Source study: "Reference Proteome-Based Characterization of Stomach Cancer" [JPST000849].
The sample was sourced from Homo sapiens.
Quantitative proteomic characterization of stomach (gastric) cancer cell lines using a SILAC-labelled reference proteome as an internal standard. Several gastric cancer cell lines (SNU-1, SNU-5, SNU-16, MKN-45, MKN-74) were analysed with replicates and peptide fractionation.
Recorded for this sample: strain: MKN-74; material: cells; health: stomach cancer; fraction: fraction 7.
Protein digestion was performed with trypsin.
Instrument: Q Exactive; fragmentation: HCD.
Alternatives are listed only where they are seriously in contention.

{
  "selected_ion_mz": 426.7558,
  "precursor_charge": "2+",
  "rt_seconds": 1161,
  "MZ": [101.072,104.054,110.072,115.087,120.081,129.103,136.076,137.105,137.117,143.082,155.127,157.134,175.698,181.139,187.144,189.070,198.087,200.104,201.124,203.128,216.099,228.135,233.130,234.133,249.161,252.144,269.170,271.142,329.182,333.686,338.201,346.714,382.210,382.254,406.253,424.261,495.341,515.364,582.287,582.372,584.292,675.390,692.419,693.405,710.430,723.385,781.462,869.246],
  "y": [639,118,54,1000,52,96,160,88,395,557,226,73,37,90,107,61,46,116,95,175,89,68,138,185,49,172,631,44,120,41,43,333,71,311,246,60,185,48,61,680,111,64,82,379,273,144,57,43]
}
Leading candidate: AAQSLLNK[Label:13C(6)15N(2)] (almost certain)
Elemental formula: C30[13C]6H65N9[15N]2O12
Theoretical neutral mass: 851.4956 Da
Error: +1.7 ppm
Intensity explained: 73%
Backbone bonds with an ion: 7 of 7
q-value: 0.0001
Order not shown by the fragments: none
Fragment ions:
115.087: a2
582.372: y5
101.072: imm. Q
269.170: y2
143.082: b2
137.117: y1-H2O
693.405: y6-NH3
346.714: y6-H2O^2+
382.254: y3
710.430: y6
155.127: y1
495.341: y4
252.144: y2-NH3
329.182: internal QSL
200.104: internal AQ
201.124: internal SL
216.099: internal QS
692.419: y6-H2O
228.135: internal LN
781.462: y7
198.087: internal QS-H2O
271.142: b3